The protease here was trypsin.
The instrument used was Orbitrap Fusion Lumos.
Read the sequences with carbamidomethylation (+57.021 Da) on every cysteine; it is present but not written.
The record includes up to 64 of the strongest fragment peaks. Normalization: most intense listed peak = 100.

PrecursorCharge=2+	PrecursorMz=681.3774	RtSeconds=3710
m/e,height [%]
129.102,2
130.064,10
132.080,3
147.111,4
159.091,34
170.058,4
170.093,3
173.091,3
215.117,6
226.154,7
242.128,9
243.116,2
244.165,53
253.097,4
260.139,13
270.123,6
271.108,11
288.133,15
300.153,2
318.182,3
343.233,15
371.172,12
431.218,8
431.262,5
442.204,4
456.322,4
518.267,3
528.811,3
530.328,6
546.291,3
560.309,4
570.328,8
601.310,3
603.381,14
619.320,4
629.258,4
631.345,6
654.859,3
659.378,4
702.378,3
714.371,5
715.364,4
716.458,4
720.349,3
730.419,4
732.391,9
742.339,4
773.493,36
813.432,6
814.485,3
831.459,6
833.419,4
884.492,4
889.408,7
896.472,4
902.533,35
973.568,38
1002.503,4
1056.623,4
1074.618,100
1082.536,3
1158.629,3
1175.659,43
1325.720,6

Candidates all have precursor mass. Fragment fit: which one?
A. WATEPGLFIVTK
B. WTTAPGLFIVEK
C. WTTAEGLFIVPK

Choice C, WTTAEGLFIVPK.

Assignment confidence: confident
Peak labels: y10 at 1074.62 | y2 at 244.17 | y11 at 1175.66 | y9 at 973.57 | y7 at 773.49 | y8 at 902.53 | imm. W at 159.09 | y3 at 343.23 | b2 at 288.13 | y5 at 603.38 | a2 at 260.14 | b3-H2O at 371.17 | y2-H2O at 226.15 | b2-H2O at 270.12 | internal GLFI at 431.26 | y4 at 456.32 | y10-H2O at 1056.62 | y1 at 147.11 | b4-H2O at 442.20 | y6 at 716.46 | y11-NH3 at 1158.63 | internal TA at 173.09 | y10-H2O++ at 528.81 | internal GLF at 318.18 | y1-H2O at 129.10 | internal EGL at 300.15